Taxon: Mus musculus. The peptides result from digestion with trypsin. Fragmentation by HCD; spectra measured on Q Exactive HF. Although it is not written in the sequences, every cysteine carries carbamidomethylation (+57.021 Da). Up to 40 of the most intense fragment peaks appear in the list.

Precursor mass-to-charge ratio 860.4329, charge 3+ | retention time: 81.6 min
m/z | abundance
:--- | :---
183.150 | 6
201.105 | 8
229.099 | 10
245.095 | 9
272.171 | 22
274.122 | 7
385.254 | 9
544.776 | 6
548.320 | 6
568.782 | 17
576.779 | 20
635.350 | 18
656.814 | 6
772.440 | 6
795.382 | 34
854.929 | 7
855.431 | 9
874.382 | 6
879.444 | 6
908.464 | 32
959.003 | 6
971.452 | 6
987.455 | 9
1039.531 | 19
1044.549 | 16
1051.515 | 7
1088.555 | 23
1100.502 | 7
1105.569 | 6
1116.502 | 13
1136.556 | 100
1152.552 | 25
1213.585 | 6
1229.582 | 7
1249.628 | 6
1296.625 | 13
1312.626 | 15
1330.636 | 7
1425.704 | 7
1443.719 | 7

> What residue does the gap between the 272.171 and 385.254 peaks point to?
The separation is 113.083, consistent with leucine or isoleucine (L/I) at residue mass 113.084.

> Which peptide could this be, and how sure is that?
YTEM[+15.9949]PHVIEITLPMLCSYLPR - 90%

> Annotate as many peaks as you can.
m/z 201.105: PM-CO internal
m/z 229.099: PM internal
m/z 245.095: M[+15.9949]P internal
m/z 272.171: y2
m/z 274.122: LC internal
m/z 385.254: y3
m/z 548.320: y4
m/z 568.782: y9^2
m/z 635.350: y5
m/z 656.814: b11-H2O^2
m/z 795.382: y6
m/z 874.382: b7
m/z 908.464: y7
m/z 987.455: b8
m/z 1116.502: b9
m/z 1136.556: y9
m/z 1229.582: b10
m/z 1249.628: y10
m/z 1312.626: b11-H2O
m/z 1330.636: b11
m/z 1425.704: b12-H2O
m/z 1443.719: b12

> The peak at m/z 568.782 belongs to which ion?
mz=568.782; ion=y9^2; description=the last 9 residues (PMLCSYLPR), charge 2+